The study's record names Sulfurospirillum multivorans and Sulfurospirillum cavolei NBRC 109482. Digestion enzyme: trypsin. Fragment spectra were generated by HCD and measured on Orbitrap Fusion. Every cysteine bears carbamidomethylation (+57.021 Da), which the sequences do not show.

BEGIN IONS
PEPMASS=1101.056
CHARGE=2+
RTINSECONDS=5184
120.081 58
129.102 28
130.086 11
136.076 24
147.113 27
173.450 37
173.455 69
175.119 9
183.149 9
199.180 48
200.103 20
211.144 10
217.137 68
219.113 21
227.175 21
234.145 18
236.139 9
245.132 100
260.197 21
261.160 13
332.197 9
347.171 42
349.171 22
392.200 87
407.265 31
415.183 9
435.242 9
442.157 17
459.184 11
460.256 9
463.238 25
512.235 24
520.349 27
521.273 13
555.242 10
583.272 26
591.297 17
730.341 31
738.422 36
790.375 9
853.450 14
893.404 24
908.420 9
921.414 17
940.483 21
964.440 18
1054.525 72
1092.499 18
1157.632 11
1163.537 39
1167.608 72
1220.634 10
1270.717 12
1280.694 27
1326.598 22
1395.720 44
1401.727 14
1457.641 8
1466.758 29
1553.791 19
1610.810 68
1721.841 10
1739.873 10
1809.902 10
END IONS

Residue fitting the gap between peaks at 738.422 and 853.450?
Spacing 115.028 -> aspartate (D), residue mass 115.027.

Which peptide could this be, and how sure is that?
1. MLFAQGSADIINSDSMLFLK, 99%

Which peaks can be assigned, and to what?
120.08 = imm(F), 129.10 = y1-H2O, 130.09 = y1-NH3, 147.11 = y1, 199.18 = int. II-CO, 200.10 = int. AQ, 217.14 = a2, 219.11 = int. FA, 227.18 = int. II, 245.13 = b2, 260.20 = y2, 261.16 = int. LF, 332.20 = int. LFA, 347.17 = int. FAQ, 392.20 = b3, 407.27 = y3, 435.24 = a4, 460.26 = int. LFAQ, 463.24 = b4, 520.35 = y4, 591.30 = b5, 738.42 = y6, 853.45 = y7, 921.41 = b9, 940.48 = y8, 1054.53 = y9, 1167.61 = y10, 1280.69 = y11, 1395.72 = y12, 1466.76 = y13, 1553.79 = y14, 1610.81 = y15, 1721.84 = y16-NH3, 1809.90 = y17

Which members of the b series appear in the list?
b2, b3, b4, b5 and b9.

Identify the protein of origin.
Flagellar motor rotation protein MotB (motB, A0AA86AMQ5, Sulfurospirillum multivorans), residues 131 to 150.

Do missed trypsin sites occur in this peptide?
Count: 0.